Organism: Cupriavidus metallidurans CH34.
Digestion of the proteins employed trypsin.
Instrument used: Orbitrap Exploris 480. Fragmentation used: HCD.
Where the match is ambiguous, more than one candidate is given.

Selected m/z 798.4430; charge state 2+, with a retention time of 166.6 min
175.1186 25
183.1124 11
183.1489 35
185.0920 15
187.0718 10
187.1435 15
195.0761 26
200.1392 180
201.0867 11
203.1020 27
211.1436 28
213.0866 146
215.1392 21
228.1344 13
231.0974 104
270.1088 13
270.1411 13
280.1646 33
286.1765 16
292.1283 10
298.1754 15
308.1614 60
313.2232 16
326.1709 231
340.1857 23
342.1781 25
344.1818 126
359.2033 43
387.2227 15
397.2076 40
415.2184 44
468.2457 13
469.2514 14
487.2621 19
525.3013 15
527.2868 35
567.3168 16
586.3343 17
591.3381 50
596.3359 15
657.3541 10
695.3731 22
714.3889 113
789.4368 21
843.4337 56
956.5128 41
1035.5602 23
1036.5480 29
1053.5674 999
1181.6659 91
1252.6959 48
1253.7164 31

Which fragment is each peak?
- 175.1186: y1
- 183.1489: int(PL-CO)
- 185.0920: int(PS)
- 187.0718: int(EG)
- 187.1435: int(TL-CO)
- 200.1392: int(AK)
- 203.1020: a2
- 211.1436: int(PL)
- 213.0866: b2-H2O
- 215.1392: int(TL)
- 228.1344: int(VQ)
- 231.0974: b2
- 286.1765: int(TLA)
- 313.2232: int(LAK)
- 326.1709: b3-H2O
- 340.1857: int(PLE)
- 342.1781: y3-NH3
- 344.1818: b3
- 359.2033: y3
- 387.2227: a4
- 397.2076: b4-H2O
- 415.2184: b4
- 468.2457: int(PLEGA)
- 469.2514: y4-H2O
- 487.2621: y4
- 525.3013: b5-H2O
- 527.2868: y10++
- 567.3168: int(PLEGAV)
- 586.3343: y5
- 591.3381: y11++
- 714.3889: y7
- 789.4368: prec-H2O++
- 843.4337: y8
- 956.5128: y9
- 1035.5602: y10-H2O
- 1036.5480: y10-NH3
- 1053.5674: y10
- 1181.6659: y11
- 1252.6959: y12

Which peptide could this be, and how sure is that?
ETLAKPLEGAVQPSR
ID confidence: firm
Alternative assignments: none

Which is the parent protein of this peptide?
Protein-L-isoaspartate O-methyltransferase (pcm, Q1LJU4), residues 200 to 214.

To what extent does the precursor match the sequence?
Against the calculated m/z of 798.4412, the error is +2.2 ppm.